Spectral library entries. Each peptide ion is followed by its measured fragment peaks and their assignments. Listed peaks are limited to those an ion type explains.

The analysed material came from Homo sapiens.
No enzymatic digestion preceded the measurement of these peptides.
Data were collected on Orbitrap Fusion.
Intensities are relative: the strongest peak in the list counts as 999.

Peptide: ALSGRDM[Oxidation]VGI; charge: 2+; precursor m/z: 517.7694
86.096 = 405 = imm. L/I
132.102 = 72 = y1
157.133 = 168 = a2
185.129 = 85 = b2
189.123 = 125 = y2
425.709 = 41 = y8(2+)
747.343 = 60 = b7
763.377 = 37 = y7
786.408 = 200 = y8-CH4SO
846.415 = 104 = b8
850.408 = 401 = y8
903.436 = 96 = b9
1034.529 = 999 = prec
Probability: 0.99

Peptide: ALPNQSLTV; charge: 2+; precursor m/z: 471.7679
86.097 = 999 = imm. L/I
101.071 = 91 = imm. Q
118.087 = 476 = y1
157.134 = 551 = a2
185.129 = 275 = b2
201.124 = 151 = y2-H2O
212.104 = 252 = PN internal
215.140 = 80 = LT internal
219.135 = 538 = y2
340.163 = 230 = PNQ internal
419.251 = 88 = y4
427.196 = 137 = PNQS internal
524.285 = 104 = b5
540.280 = 129 = PNQSL internal
641.330 = 146 = PNQSLT internal
724.402 = 369 = b7
740.396 = 415 = y7-H2O
758.407 = 394 = y7
808.429 = 114 = b8-NH3
825.451 = 471 = b8
942.532 = 252 = prec
Probability: 0.95

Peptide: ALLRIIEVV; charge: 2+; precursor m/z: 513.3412
86.095 = 193 = imm. L/I
118.086 = 182 = y1
157.133 = 58 = a2
185.128 = 38 = b2
217.154 = 82 = y2
243.134 = 16 = IE internal
346.197 = 27 = y3
454.314 = 86 = b4
504.334 = 39 = prec-H2O(2+)
539.403 = 34 = a5
550.370 = 16 = b5-NH3
567.399 = 51 = b5
652.488 = 53 = a6
680.481 = 161 = b6
781.530 = 181 = a7
809.525 = 999 = b7
841.553 = 53 = y7
880.597 = 72 = a8
908.594 = 719 = b8
1025.672 = 226 = prec
Probability: 0.99

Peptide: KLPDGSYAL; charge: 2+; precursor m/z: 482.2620
84.081 = 87 = imm. K-NH3
86.096 = 369 = imm. L/I
132.102 = 430 = y1
136.076 = 225 = imm. Y
203.139 = 142 = y2
213.087 = 45 = PD internal
242.187 = 65 = b2
270.109 = 69 = PDG internal
357.141 = 87 = PDGS internal
473.259 = 60 = prec-H2O(2+)
520.205 = 69 = PDGSY internal
580.311 = 46 = b6-H2O
591.242 = 90 = PDGSYA internal
598.321 = 105 = b6
704.325 = 37 = y7-H2O
722.336 = 181 = y7
733.388 = 77 = a7
743.371 = 39 = b7-H2O
744.362 = 32 = b7-NH3
761.382 = 423 = b7
804.425 = 110 = a8
814.409 = 30 = b8-H2O
815.400 = 25 = b8-NH3
832.420 = 999 = b8
Probability: 0.99